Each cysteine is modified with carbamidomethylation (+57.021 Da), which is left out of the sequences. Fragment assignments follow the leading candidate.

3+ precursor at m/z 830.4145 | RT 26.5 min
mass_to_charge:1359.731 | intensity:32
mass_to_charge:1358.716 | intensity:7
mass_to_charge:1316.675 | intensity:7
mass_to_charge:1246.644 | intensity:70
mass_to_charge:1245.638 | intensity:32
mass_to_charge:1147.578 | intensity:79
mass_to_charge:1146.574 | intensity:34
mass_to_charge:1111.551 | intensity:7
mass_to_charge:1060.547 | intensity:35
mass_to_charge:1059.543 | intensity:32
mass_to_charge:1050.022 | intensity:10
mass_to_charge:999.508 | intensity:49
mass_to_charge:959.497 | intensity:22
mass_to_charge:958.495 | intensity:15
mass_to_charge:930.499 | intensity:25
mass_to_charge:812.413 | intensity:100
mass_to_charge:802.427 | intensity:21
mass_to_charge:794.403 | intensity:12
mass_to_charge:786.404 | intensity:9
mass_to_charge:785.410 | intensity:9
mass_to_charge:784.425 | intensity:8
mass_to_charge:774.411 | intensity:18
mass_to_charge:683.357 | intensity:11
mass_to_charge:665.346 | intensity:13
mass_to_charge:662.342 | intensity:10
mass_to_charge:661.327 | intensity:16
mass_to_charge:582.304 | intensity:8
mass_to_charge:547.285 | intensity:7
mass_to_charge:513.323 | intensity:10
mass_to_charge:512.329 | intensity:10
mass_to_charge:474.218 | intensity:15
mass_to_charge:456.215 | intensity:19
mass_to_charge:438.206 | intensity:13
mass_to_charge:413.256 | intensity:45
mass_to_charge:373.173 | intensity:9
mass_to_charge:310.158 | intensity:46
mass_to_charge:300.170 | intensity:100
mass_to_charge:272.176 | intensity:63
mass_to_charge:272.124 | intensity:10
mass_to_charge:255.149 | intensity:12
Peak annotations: y(5) (547.285) | y(6) (661.327) | y(7) (774.411) | y(9) (930.499) | y(10) (1059.543) | y(11) (1245.638) | y(12) (1316.675) | y(18)^2 (999.508) | y(19)^2 (1050.022) | b(3)-H2O (272.124) | b(4)-H2O (373.173) | b(5)-H2O (474.218) | y(10) M+1 (1060.547)
Call: STTTTPEAQKQAWEGVLNSAVDR
Posterior probability: 90%
Modified residues: none | Elemental formula: C105H169N31O39 | Explained intensity: 25% | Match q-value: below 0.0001 | Order taken from the database: S1-T4, P6-Q11, G15-V16, S19-R23
Another precursor seems to contribute: WLIVSTQPAASESLR (2+), giving b(2) (300.170) | b(3) (413.256) | y(6) (662.342) | y(9) (958.495) | y(11) (1146.574)

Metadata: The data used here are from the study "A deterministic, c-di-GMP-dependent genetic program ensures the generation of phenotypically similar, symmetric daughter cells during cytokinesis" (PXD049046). Taxonomy: Myxococcus xanthus. The sample: material: cells; treatment: biotin 100 µM and cephalexin 35 µg/ml; time: 4 h; medium: 1% CTT liquid medium; extract: streptavidin enrichment of biotinylated proteins, on-bead tryptic digest. Digestion: trypsin. Fragmentation was carried out by HCD, with Orbitrap Exploris 480 as the instrument.